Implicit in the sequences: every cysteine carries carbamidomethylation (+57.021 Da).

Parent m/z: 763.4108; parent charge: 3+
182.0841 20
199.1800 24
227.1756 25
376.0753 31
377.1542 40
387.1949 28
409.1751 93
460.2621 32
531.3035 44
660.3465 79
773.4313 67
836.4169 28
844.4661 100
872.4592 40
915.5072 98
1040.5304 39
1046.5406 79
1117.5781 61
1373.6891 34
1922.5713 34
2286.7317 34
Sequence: LLQTGDPFVSLAMAAIEAWVR
Certainty: firm
Elemental formula: C105H166N26O29S; Matched intensity: 70%; Bonds covered: 10 of 20; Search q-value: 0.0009; Protein: AMMECR1 domain-containing protein (HMP0721_1199, E6MGR6); Order not fixed by the main ion series: Q3-F8, V9-L11, W19-R21
What each peak is:
m/z 199.1800: a2
m/z 227.1756: b2
m/z 460.2621: y3
m/z 531.3035: y4
m/z 660.3465: y5
m/z 773.4313: y6
m/z 844.4661: y7
m/z 872.4592: b8
m/z 915.5072: y8
m/z 1040.5304: b10-H2O
m/z 1046.5406: y9
m/z 1117.5781: y10
m/z 1373.6891: b13

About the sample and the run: Species listed for the study: Anaerostipes caccae and Pseudoramibacter alactolyticus. Sample details: material: cells; time: mid-exponential phase. Proteins were cut into peptides with trypsin. MS instrument: Q Exactive | fragmentation: HCD.